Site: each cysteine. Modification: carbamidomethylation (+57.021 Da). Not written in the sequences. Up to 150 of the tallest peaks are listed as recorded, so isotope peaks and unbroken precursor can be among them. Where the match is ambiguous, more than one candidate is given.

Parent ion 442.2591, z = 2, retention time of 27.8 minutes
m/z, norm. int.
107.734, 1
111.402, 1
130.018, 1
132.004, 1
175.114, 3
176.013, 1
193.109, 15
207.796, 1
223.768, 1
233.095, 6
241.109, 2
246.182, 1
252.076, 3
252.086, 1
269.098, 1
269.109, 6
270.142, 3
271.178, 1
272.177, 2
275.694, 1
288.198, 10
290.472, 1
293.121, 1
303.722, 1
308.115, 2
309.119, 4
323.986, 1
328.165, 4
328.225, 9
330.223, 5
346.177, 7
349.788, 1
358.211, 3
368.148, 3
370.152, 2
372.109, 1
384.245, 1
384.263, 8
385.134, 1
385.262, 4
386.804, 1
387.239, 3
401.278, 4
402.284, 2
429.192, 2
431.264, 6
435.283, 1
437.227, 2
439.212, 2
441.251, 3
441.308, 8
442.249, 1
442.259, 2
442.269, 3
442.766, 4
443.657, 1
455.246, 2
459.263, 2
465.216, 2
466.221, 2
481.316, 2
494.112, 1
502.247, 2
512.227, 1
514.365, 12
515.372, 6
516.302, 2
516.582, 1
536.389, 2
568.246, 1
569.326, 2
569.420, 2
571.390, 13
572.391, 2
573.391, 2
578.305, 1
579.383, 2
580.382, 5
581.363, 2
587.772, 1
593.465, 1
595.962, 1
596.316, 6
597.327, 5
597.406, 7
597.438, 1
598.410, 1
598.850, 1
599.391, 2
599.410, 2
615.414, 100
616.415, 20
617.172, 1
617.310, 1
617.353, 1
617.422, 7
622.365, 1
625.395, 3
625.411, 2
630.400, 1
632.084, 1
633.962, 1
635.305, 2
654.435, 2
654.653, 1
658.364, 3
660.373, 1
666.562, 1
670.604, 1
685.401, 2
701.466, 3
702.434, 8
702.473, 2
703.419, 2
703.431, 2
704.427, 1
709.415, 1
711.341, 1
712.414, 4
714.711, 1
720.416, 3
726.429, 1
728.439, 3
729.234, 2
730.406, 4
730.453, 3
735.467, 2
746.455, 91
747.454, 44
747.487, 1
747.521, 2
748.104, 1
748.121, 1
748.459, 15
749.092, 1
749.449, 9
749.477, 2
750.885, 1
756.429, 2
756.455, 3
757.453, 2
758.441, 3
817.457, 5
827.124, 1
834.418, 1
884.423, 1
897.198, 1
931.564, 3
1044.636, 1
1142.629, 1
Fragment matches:
175.114,y1 +R
288.198,y2 +I
401.278,y3 +L
514.365,y4 +I
615.414,y5 +T
746.455,y6 +M
269.109,b2 +HM
370.152,b3 +T
596.316,b5 +IL
271.178,y2-NH3
384.263,y3-NH3
597.406,y5-H2O
728.439,y6-H2O
465.216,b4-H2O
578.305,b5-H2O
241.109,a2
442.259,precursor 2+
233.095,int(MT)
328.165,int(MTI-H2O)
346.177,int(MTI)
459.263,int(MTIL)
515.372,y4 13C
598.410,y5-H2O 13C
616.415,y5 13C
747.454,y6 13C
Proposed sequence: HMTILIR
ID confidence: secure
PTMs: none
Formula: C39H70N12O9S
Mass error: -8.2 ppm
Bonds covered: 6 of 6
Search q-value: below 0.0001
Source protein: Mucin-6 (MUC6, Q6W4X9)
Position in protein: 983-989
Observed mass: 882.504 Da
Order not fixed by the main ion series: none

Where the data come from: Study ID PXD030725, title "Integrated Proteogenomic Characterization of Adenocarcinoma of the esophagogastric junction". Organism: Homo sapiens. Sample details: material: esophagogastric junction tissue. The peptides come from proteins digested with trypsin. MS/MS acquired on autoflex.